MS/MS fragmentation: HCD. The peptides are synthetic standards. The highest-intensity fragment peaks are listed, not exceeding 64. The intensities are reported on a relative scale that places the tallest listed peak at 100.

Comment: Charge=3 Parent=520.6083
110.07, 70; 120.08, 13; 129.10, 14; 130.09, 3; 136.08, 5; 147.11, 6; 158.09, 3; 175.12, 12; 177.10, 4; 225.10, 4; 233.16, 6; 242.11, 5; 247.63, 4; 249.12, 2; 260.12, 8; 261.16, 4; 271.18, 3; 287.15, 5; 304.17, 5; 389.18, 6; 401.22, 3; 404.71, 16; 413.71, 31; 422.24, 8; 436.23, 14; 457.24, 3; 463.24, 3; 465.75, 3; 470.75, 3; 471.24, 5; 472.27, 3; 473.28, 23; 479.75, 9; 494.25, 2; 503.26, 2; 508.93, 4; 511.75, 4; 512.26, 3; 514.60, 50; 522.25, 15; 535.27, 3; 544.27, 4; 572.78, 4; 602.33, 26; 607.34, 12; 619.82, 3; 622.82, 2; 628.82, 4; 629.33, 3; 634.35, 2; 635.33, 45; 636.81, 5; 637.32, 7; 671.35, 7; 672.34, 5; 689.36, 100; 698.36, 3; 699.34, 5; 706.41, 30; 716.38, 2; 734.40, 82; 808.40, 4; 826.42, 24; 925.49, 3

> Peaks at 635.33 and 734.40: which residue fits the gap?
The difference is 99.07, which corresponds to valine (V), residue mass 99.07.

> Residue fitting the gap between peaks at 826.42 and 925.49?
The gap is 99.07, which matches valine (V), residue mass 99.07.

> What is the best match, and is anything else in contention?
  FRSMIVHSEGQLR, probability 99%

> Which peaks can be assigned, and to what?
- 110.07: immonium H
- 120.08: immonium F
- 158.09: y1-NH3
- 175.12: y1
- 225.10: internal-HS
- 271.18: y2-NH3
- 287.15: b2-NH3
- 304.17: b2
- 404.71: y7-H2O++
- 413.71: y7++
- 436.23: b7++
- 470.75: b8-H2O++
- 473.28: y4
- 479.75: b8++
- 494.25: a4
- 514.60: precursor-H2O+++
- 522.25: b4
- 535.27: b9-H2O++
- 544.27: b9++
- 572.78: b10++
- 602.33: y5
- 607.34: a5
- 619.82: y11-H2O++
- 635.33: b5
- 636.81: b11++
- 671.35: y6-H2O
- 689.36: y6
- 698.36: y12-NH3++
- 706.41: a6
- 734.40: b6
- 826.42: y7
- 925.49: y8

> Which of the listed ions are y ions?
y1, y4, y5, y6, y7 and y8.

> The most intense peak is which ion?
The signal at m/z 689.36 is annotated y6: the last 6 residues (SEGQLR), charge 1+.

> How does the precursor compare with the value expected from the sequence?
The deviation from the calculated m/z of 520.6086 is -0.5 ppm.